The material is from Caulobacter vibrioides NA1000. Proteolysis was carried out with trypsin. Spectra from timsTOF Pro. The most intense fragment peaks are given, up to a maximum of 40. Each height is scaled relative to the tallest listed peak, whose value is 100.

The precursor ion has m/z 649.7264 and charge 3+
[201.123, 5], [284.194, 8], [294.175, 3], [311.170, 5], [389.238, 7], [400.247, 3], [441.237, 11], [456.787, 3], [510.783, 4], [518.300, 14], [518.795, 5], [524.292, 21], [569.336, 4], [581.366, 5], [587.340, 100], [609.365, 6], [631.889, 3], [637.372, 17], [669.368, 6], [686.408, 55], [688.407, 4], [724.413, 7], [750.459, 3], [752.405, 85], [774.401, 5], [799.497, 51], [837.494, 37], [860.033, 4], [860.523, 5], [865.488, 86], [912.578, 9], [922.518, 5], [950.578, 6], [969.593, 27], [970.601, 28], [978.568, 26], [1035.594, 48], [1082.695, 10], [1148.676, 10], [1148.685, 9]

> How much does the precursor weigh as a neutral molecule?
(m/z − 1.00728) × 3 = 1946.157 Da.

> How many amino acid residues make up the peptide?
A total of 18 residues.

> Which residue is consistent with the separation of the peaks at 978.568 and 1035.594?
The gap amounts to 57.026; the matching residue is glycine (G) at residue mass 57.021.

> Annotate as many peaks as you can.
- y3, 389.238
- y5, 587.340
- y5^2, 294.175
- y6, 686.408
- y7, 799.497
- y7^2, 400.247
- y8, 912.578
- y8^2, 456.787
- y9, 969.593
- y10, 1082.695
- y16^2, 860.033
- b7, 752.405
- b8, 865.488
- b9, 978.568
- b10, 1035.594
- b10^2, 518.300
- b11, 1148.676
- y5-H2O, 569.336
- b6-NH3^2, 311.170
- a2, 201.123
- a7, 724.413
- a8, 837.494
- a9, 950.578
- int(PTIE), 441.237
- y9+i, 970.601

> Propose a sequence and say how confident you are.
DIGRPVNILGIIVPTIEK
Estimated probability: 99%
Other possibilities: -